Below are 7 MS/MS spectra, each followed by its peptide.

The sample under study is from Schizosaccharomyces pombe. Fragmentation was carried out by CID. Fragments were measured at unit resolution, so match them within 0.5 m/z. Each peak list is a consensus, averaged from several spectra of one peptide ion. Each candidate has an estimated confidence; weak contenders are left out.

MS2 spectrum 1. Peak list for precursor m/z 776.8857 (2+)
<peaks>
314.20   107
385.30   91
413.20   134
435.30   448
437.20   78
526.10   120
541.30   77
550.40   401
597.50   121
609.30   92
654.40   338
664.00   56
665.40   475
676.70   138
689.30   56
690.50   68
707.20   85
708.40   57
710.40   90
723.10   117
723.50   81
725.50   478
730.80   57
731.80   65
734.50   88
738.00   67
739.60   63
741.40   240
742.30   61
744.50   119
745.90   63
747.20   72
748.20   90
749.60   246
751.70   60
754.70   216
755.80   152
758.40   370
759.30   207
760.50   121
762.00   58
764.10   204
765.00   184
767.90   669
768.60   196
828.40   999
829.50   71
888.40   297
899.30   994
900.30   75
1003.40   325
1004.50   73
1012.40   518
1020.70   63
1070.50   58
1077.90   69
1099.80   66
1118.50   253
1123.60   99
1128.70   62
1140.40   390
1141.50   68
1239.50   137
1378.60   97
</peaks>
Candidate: AELVQLAYDDPYR (0.99)
Bond coverage: 11 of 12
Explained peaks:
<peaks>
314.20   107 b3
385.30   91 a4
413.20   134 b4
435.30   448 y3
437.20   78 unassigned
526.10   120 unassigned
541.30   77 b5
550.40   401 y4
597.50   121 unassigned
609.30   92 unassigned
654.40   338 b6
664.00   56 unassigned
665.40   475 y5
676.70   138 y11^2+
689.30   56 unassigned
690.50   68 unassigned
707.20   85 unassigned
708.40   57 unassigned
710.40   90 unassigned
723.10   117 unassigned
723.50   81 unassigned
725.50   478 b7
730.80   57 unassigned
731.80   65 unassigned
734.50   88 unassigned
738.00   67 unassigned
739.60   63 unassigned
741.40   240 y12^2+
742.30   61 unassigned
744.50   119 unassigned
745.90   63 unassigned
747.20   72 unassigned
748.20   90 unassigned
749.60   246 unassigned
751.70   60 unassigned
754.70   216 unassigned
755.80   152 unassigned
758.40   370 unassigned
759.30   207 unassigned
760.50   121 unassigned
762.00   58 unassigned
764.10   204 unassigned
765.00   184 unassigned
767.90   669 precursor-H2O^2+
768.60   196 unassigned
828.40   999 y6
829.50   71 y6 isotope
888.40   297 b8
899.30   994 y7
900.30   75 y7 isotope
1003.40   325 b9
1004.50   73 b9 isotope
1012.40   518 y8
1020.70   63 unassigned
1070.50   58 unassigned
1077.90   69 unassigned
1099.80   66 unassigned
1118.50   253 b10
1123.60   99 unassigned
1128.70   62 unassigned
1140.40   390 y9
1141.50   68 y9 isotope
1239.50   137 y10
1378.60   97 b12
</peaks>

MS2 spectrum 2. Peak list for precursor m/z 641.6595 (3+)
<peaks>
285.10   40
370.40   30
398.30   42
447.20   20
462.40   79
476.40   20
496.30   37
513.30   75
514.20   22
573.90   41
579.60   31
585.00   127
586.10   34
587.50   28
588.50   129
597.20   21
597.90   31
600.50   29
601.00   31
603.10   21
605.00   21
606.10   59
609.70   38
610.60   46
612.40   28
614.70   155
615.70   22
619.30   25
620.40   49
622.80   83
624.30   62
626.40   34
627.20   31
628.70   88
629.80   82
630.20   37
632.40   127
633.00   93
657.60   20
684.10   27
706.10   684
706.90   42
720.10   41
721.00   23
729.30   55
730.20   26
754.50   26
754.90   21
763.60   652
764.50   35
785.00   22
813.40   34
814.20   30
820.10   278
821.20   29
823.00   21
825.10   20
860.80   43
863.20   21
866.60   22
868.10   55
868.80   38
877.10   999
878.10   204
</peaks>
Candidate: GINLDPLGTHNC(cam)EIIEK (0.90)
Bond coverage: 5 of 16
Explained peaks:
<peaks>
285.10   40 unassigned
370.40   30 unassigned
398.30   42 b4
447.20   20 unassigned
462.40   79 unassigned
476.40   20 unassigned
496.30   37 unassigned
513.30   75 b5
514.20   22 b5 isotope
573.90   41 unassigned
579.60   31 unassigned
585.00   127 y15^3+
586.10   34 unassigned
587.50   28 unassigned
588.50   129 unassigned
597.20   21 unassigned
597.90   31 unassigned
600.50   29 unassigned
601.00   31 unassigned
603.10   21 unassigned
605.00   21 unassigned
606.10   59 unassigned
609.70   38 unassigned
610.60   46 unassigned
612.40   28 unassigned
614.70   155 unassigned
615.70   22 unassigned
619.30   25 unassigned
620.40   49 unassigned
622.80   83 y16^3+
624.30   62 unassigned
626.40   34 unassigned
627.20   31 unassigned
628.70   88 unassigned
629.80   82 unassigned
630.20   37 unassigned
632.40   127 unassigned
633.00   93 unassigned
657.60   20 unassigned
684.10   27 unassigned
706.10   684 y12^2+
706.90   42 unassigned
720.10   41 unassigned
721.00   23 unassigned
729.30   55 unassigned
730.20   26 unassigned
754.50   26 unassigned
754.90   21 unassigned
763.60   652 y13^2+
764.50   35 unassigned
785.00   22 unassigned
813.40   34 unassigned
814.20   30 unassigned
820.10   278 y14^2+
821.20   29 unassigned
823.00   21 unassigned
825.10   20 unassigned
860.80   43 unassigned
863.20   21 unassigned
866.60   22 unassigned
868.10   55 unassigned
868.80   38 unassigned
877.10   999 y15^2+
878.10   204 unassigned
</peaks>

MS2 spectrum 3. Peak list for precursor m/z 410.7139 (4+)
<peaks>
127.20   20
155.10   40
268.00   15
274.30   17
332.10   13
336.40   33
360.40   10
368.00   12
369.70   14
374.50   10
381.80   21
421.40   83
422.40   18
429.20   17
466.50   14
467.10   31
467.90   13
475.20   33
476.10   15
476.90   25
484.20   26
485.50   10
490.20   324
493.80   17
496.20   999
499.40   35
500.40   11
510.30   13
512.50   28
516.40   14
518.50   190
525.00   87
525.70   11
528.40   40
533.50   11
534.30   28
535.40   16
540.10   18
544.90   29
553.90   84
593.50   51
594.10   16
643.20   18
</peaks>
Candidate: GPSNVHVYDHLFVR (0.99)
Bond coverage: 8 of 13
Explained peaks:
<peaks>
127.20   20 unassigned
155.10   40 b2
268.00   15 unassigned
274.30   17 unassigned
332.10   13 unassigned
336.40   33 y5^2+
360.40   10 unassigned
368.00   12 unassigned
369.70   14 unassigned
374.50   10 unassigned
381.80   21 unassigned
421.40   83 y3
422.40   18 y3 isotope
429.20   17 unassigned
466.50   14 unassigned
467.10   31 unassigned
467.90   13 unassigned
475.20   33 y7^2+
476.10   15 unassigned
476.90   25 unassigned
484.20   26 unassigned
485.50   10 unassigned
490.20   324 y12-H2O^3+
493.80   17 unassigned
496.20   999 y12^3+
499.40   35 unassigned
500.40   11 unassigned
510.30   13 unassigned
512.50   28 unassigned
516.40   14 unassigned
518.50   190 unassigned
525.00   87 y8^2+
525.70   11 unassigned
528.40   40 y13^3+
533.50   11 unassigned
534.30   28 y4
535.40   16 unassigned
540.10   18 unassigned
544.90   29 b10-H2O^2+
553.90   84 b10^2+
593.50   51 y9^2+
594.10   16 unassigned
643.20   18 unassigned
</peaks>

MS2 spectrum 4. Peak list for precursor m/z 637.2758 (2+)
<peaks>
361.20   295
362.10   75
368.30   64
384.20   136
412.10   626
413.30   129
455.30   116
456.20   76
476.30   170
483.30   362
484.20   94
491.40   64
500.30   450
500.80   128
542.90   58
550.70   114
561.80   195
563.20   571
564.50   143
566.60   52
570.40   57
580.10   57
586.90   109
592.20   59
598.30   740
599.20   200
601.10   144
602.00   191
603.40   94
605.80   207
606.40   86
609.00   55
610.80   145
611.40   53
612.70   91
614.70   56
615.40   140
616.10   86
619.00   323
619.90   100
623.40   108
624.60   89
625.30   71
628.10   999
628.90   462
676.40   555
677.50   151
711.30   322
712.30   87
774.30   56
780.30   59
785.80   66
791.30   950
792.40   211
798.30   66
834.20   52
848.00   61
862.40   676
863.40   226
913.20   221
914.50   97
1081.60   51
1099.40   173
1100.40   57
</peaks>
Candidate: E(pyro)YHADLSDADR (0.99)
Bond coverage: 8 of 10
Explained peaks:
<peaks>
361.20   295 y3
362.10   75 y3 isotope
368.30   64 unassigned
384.20   136 a3
412.10   626 b3
413.30   129 b3 isotope
455.30   116 a4
456.20   76 unassigned
476.30   170 y4
483.30   362 b4
484.20   94 b4 isotope
491.40   64 unassigned
500.30   450 y9^2+
500.80   128 unassigned
542.90   58 unassigned
550.70   114 unassigned
561.80   195 unassigned
563.20   571 y5
564.50   143 unassigned
566.60   52 unassigned
570.40   57 unassigned
580.10   57 b5-H2O
586.90   109 unassigned
592.20   59 unassigned
598.30   740 b5
599.20   200 b5 isotope
601.10   144 unassigned
602.00   191 unassigned
603.40   94 unassigned
605.80   207 unassigned
606.40   86 unassigned
609.00   55 unassigned
610.80   145 unassigned
611.40   53 unassigned
612.70   91 unassigned
614.70   56 unassigned
615.40   140 unassigned
616.10   86 unassigned
619.00   323 unassigned
619.90   100 unassigned
623.40   108 unassigned
624.60   89 unassigned
625.30   71 unassigned
628.10   999 precursor-H2O^2+
628.90   462 unassigned
676.40   555 y6
677.50   151 y6 isotope
711.30   322 b6
712.30   87 b6 isotope
774.30   56 y7-NH3
780.30   59 b7-H2O
785.80   66 unassigned
791.30   950 y7
792.40   211 y7 isotope
798.30   66 b7
834.20   52 unassigned
848.00   61 unassigned
862.40   676 y8
863.40   226 y8 isotope
913.20   221 b8
914.50   97 unassigned
1081.60   51 b10-H2O
1099.40   173 b10
1100.40   57 b10 isotope
</peaks>

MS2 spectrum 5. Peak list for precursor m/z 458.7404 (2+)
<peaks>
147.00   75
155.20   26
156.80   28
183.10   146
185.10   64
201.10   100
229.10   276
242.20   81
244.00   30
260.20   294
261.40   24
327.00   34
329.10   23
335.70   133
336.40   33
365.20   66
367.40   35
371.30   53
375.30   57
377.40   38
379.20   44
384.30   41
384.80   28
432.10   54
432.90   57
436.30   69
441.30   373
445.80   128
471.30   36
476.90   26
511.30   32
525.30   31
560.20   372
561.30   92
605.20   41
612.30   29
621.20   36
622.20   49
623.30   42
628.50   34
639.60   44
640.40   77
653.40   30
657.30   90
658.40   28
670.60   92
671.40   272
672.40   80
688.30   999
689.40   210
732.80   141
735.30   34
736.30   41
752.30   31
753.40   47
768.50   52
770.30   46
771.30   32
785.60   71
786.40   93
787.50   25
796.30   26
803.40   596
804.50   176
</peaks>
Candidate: IDQNGEIK (0.99)
Bond coverage: 6 of 7
Explained peaks:
<peaks>
147.00   75 y1
155.20   26 unassigned
156.80   28 unassigned
183.10   146 unassigned
185.10   64 unassigned
201.10   100 a2
229.10   276 b2
242.20   81 y2-H2O
244.00   30 unassigned
260.20   294 y2
261.40   24 unassigned
327.00   34 unassigned
329.10   23 a3
335.70   133 y6-H2O^2+
336.40   33 unassigned
365.20   66 unassigned
367.40   35 unassigned
371.30   53 unassigned
375.30   57 unassigned
377.40   38 unassigned
379.20   44 unassigned
384.30   41 unassigned
384.80   28 unassigned
432.10   54 unassigned
432.90   57 unassigned
436.30   69 unassigned
441.30   373 unassigned
445.80   128 unassigned
471.30   36 b4
476.90   26 unassigned
511.30   32 unassigned
525.30   31 unassigned
560.20   372 y5
561.30   92 y5 isotope
605.20   41 unassigned
612.30   29 unassigned
621.20   36 unassigned
622.20   49 unassigned
623.30   42 unassigned
628.50   34 unassigned
639.60   44 unassigned
640.40   77 unassigned
653.40   30 unassigned
657.30   90 b6
658.40   28 b6 isotope
670.60   92 unassigned
671.40   272 unassigned
672.40   80 unassigned
688.30   999 y6
689.40   210 y6 isotope
732.80   141 unassigned
735.30   34 unassigned
736.30   41 unassigned
752.30   31 b7-H2O
753.40   47 b7-NH3
768.50   52 unassigned
770.30   46 b7
771.30   32 unassigned
785.60   71 unassigned
786.40   93 y7-NH3
787.50   25 y7-NH3 isotope
796.30   26 unassigned
803.40   596 y7
804.50   176 y7 isotope
</peaks>

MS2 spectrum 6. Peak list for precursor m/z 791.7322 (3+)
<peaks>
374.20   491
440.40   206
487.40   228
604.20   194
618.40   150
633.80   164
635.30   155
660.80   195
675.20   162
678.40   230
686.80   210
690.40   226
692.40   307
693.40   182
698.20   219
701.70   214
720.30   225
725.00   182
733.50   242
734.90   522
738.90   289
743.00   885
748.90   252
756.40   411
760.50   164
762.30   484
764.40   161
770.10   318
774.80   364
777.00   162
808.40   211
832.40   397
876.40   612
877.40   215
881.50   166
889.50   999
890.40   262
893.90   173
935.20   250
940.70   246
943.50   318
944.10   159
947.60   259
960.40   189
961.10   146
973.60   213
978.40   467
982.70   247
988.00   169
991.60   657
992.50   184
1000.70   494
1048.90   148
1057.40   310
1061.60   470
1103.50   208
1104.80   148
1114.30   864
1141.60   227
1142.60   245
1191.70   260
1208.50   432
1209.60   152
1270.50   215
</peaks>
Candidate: FSQIQSSTVYELTGDETLNLK (0.90)
Bond coverage: 11 of 20
Explained peaks:
<peaks>
374.20   491 y3
440.40   206 unassigned
487.40   228 y4
604.20   194 b5
618.40   150 unassigned
633.80   164 unassigned
635.30   155 unassigned
660.80   195 unassigned
675.20   162 unassigned
678.40   230 unassigned
686.80   210 unassigned
690.40   226 unassigned
692.40   307 b12^2+
693.40   182 unassigned
698.20   219 y12^2+
701.70   214 unassigned
720.30   225 unassigned
725.00   182 unassigned
733.50   242 unassigned
734.90   522 unassigned
738.90   289 unassigned
743.00   885 b13^2+
748.90   252 unassigned
756.40   411 unassigned
760.50   164 unassigned
762.30   484 b14-H2O^2+
764.40   161 unassigned
770.10   318 unassigned
774.80   364 unassigned
777.00   162 unassigned
808.40   211 unassigned
832.40   397 y7
876.40   612 unassigned
877.40   215 unassigned
881.50   166 unassigned
889.50   999 y8
890.40   262 y8 isotope
893.90   173 unassigned
935.20   250 unassigned
940.70   246 unassigned
943.50   318 unassigned
944.10   159 b17^2+
947.60   259 unassigned
960.40   189 b9-H2O
961.10   146 unassigned
973.60   213 unassigned
978.40   467 b9
982.70   247 unassigned
988.00   169 unassigned
991.60   657 b18-H2O^2+
992.50   184 unassigned
1000.70   494 b18^2+
1048.90   148 unassigned
1057.40   310 b19^2+
1061.60   470 unassigned
1103.50   208 y10
1104.80   148 unassigned
1114.30   864 b20^2+
1141.60   227 b10
1142.60   245 unassigned
1191.70   260 unassigned
1208.50   432 unassigned
1209.60   152 unassigned
1270.50   215 b11
</peaks>

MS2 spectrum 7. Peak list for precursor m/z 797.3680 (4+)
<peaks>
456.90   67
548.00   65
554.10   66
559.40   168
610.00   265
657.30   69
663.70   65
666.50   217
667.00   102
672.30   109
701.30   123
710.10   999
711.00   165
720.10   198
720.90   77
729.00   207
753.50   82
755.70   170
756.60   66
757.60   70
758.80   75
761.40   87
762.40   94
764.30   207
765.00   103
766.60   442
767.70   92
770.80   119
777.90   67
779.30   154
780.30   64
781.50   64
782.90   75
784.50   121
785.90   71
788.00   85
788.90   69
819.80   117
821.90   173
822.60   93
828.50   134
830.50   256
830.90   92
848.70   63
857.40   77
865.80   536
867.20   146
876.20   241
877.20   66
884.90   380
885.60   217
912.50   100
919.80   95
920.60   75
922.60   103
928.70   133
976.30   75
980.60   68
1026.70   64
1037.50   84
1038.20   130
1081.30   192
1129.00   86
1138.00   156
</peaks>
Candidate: DGM(ox)HEVNINSDDIAQISLTPM(ox)M(ox)VTDVHR (0.90)
Bond coverage: 10 of 27
Explained peaks:
<peaks>
456.90   67 unassigned
548.00   65 unassigned
554.10   66 y14^3+
559.40   168 y9^2+
610.00   265 unassigned
657.30   69 unassigned
663.70   65 unassigned
666.50   217 y11^2+
667.00   102 unassigned
672.30   109 b12^2+
701.30   123 unassigned
710.10   999 y12^2+
711.00   165 unassigned
720.10   198 unassigned
720.90   77 unassigned
729.00   207 b13^2+
753.50   82 unassigned
755.70   170 unassigned
756.60   66 unassigned
757.60   70 unassigned
758.80   75 unassigned
761.40   87 unassigned
762.40   94 unassigned
764.30   207 b14^2+
765.00   103 unassigned
766.60   442 y13^2+
767.70   92 unassigned
770.80   119 unassigned
777.90   67 unassigned
779.30   154 unassigned
780.30   64 unassigned
781.50   64 unassigned
782.90   75 unassigned
784.50   121 unassigned
785.90   71 unassigned
788.00   85 unassigned
788.90   69 unassigned
819.80   117 unassigned
821.90   173 unassigned
822.60   93 unassigned
828.50   134 b15^2+
830.50   256 y14^2+
830.90   92 unassigned
848.70   63 unassigned
857.40   77 unassigned
865.80   536 y15^2+
867.20   146 unassigned
876.20   241 unassigned
877.20   66 unassigned
884.90   380 b16^2+
885.60   217 unassigned
912.50   100 b8
919.80   95 unassigned
920.60   75 unassigned
922.60   103 y16^2+
928.70   133 b17^2+
976.30   75 unassigned
980.60   68 unassigned
1026.70   64 unassigned
1037.50   84 y18^2+
1038.20   130 unassigned
1081.30   192 y19^2+
1129.00   86 unassigned
1138.00   156 y20^2+
</peaks>